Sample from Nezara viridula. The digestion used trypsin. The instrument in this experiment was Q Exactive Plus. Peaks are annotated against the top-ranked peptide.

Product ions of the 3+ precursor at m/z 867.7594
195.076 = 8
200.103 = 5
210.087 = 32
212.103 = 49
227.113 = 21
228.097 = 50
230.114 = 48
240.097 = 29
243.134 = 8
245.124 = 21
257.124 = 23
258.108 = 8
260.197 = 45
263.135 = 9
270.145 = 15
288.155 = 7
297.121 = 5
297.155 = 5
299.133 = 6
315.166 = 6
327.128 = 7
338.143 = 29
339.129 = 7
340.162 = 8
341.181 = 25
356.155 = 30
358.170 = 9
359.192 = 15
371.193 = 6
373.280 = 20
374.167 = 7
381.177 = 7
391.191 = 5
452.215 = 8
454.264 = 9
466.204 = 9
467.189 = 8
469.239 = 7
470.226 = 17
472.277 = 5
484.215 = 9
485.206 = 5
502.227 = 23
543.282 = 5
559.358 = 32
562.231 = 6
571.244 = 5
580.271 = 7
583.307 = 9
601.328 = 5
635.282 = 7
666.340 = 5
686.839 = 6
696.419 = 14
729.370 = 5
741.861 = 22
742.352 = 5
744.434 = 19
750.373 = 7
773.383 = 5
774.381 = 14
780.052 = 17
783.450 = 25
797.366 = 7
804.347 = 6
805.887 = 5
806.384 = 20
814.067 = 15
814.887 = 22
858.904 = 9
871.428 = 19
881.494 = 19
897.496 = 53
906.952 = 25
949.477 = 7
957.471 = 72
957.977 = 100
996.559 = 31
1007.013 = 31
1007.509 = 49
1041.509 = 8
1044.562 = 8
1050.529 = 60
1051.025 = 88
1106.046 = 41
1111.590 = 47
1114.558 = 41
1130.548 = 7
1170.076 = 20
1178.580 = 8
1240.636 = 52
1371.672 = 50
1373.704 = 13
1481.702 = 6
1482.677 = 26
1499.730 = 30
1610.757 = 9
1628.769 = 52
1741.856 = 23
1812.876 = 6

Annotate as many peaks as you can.
ion	m/z
y2	260.20
y3	373.28
y4	559.36
y5	696.42
y6	783.45
y7	897.50
y8	996.56
y9	1111.59
y10	1240.64
y11	1371.67
y12	1499.73
y12++	750.37
y13	1628.77
y13++	814.89
y14	1741.86
y14++	871.43
y15	1812.88
y15++	906.95
y16++	957.47
y17++	1007.01
y18++	1050.53
y19++	1114.56
y20++	1178.58
b4	374.17
b5	502.23
y12-H2O	1481.70
y12-NH3++	741.86
y13-H2O	1610.76
y13-H2O++	805.89
y13-NH3++	806.38
y18-H2O++	1041.51
y19-NH3++	1106.05
y20-NH3++	1170.08
b3-H2O	228.10
b4-H2O	356.16
b5-H2O	484.22
b5-NH3	485.21
b6-H2O	571.24
int. TQ-H2O	212.10
int. TQ	230.11
int. EQ-H2O	240.10
int. IE	243.13
int. QQ	257.12
int. EQ	258.11
int. SVT-H2O	270.15
int. SVT	288.16
int. QSV-H2O	297.16
int. QSV	315.17
int. TQQ-H2O	340.16
int. TQQ	358.17
int. SVTA	359.19
int. IEQ	371.19
y16++ M+1	957.98
y17++ M+1	1007.51
y18++ M+1	1051.03

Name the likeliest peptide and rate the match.
GSTQQSVTAIEQMEDVNSHWIIK
Probability correct: 0.99

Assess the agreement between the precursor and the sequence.
The computed m/z is 867.7586; the error is therefore +0.9 ppm.